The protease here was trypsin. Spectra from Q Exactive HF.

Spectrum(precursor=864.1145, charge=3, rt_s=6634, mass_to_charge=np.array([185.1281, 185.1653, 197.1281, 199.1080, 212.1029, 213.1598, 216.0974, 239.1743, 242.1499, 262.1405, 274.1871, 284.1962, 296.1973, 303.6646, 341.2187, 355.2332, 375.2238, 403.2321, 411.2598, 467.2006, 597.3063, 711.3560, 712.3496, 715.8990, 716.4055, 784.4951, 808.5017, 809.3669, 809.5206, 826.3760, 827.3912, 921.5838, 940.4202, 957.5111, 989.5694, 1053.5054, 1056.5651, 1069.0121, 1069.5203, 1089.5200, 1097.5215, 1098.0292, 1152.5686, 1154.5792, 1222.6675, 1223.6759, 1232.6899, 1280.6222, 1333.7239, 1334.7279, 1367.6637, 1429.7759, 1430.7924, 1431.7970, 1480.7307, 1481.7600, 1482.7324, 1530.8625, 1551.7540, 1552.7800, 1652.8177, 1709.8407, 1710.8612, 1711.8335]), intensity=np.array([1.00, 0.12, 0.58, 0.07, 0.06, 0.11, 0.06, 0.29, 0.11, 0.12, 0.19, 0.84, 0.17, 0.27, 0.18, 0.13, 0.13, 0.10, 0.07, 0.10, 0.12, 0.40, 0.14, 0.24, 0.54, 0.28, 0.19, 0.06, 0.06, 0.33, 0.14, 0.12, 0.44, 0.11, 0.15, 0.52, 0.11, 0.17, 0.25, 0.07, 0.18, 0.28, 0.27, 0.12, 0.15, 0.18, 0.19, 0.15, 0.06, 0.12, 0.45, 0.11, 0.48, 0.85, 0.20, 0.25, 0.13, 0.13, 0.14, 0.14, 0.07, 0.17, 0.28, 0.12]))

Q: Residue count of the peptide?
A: It contains 25 residues.

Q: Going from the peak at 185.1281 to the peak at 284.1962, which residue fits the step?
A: The spacing comes out at 99.0681. That corresponds to valine (V), residue mass 99.0684.

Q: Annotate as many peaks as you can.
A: y(2) +VR (274.1871), y(3) +E (403.2321), y(5) +GH (597.3063), y(6) +N (711.3560), y(7) +D (826.3760), y(8) +N (940.4202), y(9) +L (1053.5054), y(10) +V (1152.5686), y(11) +Q (1280.6222), y(12) +S (1367.6637), y(13) +L (1480.7307), y(15) +TA (1652.8177), y(16) +G (1709.8407), y(20)++ (1069.0121), y(21)++ +G (1097.5215), b(2) +IA (185.1281), b(3) +V (284.1962), b(13) (1223.6759), int(VL-CO) (185.1653), int(GPG) (212.1029), int(VL) (213.1598), int(QVL) (341.2187), y(20)++ iso1 (1069.5203), y(21)++ iso1 (1098.0292)

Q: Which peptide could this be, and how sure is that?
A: IAVLGPGSWGTALSQVLNDNGHEVR (prob. 0.99)
Probable co-eluting peptide: TNRPLLIIADDVDGEALPTLVLNK, 3+, precursor 864.15. Ions: b(2) (216.0974), y(7) (784.4951), b(7) (808.5017), b(8) (921.5838), b(11) (1222.6675)